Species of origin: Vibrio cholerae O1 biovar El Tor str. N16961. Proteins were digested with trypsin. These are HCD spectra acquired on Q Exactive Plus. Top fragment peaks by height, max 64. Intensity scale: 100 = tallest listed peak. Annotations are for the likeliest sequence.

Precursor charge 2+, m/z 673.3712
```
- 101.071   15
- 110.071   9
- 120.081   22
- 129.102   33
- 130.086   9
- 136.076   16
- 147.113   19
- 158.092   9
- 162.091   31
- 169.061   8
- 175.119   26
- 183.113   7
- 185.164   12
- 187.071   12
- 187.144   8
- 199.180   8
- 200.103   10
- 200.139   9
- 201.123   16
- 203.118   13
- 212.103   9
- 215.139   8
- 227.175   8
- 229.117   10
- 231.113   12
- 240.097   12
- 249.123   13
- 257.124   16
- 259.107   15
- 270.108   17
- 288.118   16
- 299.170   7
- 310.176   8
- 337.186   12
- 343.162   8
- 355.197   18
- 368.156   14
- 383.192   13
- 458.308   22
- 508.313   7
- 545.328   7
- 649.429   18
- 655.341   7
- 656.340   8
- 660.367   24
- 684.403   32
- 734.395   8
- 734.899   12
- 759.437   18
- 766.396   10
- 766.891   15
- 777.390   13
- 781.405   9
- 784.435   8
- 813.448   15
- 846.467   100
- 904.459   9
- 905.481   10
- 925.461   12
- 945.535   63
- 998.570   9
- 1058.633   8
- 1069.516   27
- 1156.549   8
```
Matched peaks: [(175.119, "y1 +R"), (458.308, "y4 +GII"), (660.367, "y6 +SD"), (759.437, "y7 +V"), (846.467, "y8 +S"), (945.535, "y9 +V"), (187.071, "b2 +EG"), (288.118, "b3 +T"), (158.092, "y1-NH3"), (169.061, "b2-H2O"), (270.108, "b3-H2O"), (383.192, "b4-H2O")]
First choice: EGTIVSVSDGIIR
Certainty: very strong
Mods: none
Calculated monoisotopic mass: 1344.7249 Da
Mass error: +2.2 ppm
Explained intensity: 33%
Cleavages seen: 8 of 12
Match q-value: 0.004
Source protein: ATP synthase subunit alpha (atpA, Q9KNH3)
Position in protein: 28-40
Taxon: Vibrio cholerae
Residues whose order the peaks leave open: E1-G2, S8-D9, G10-I12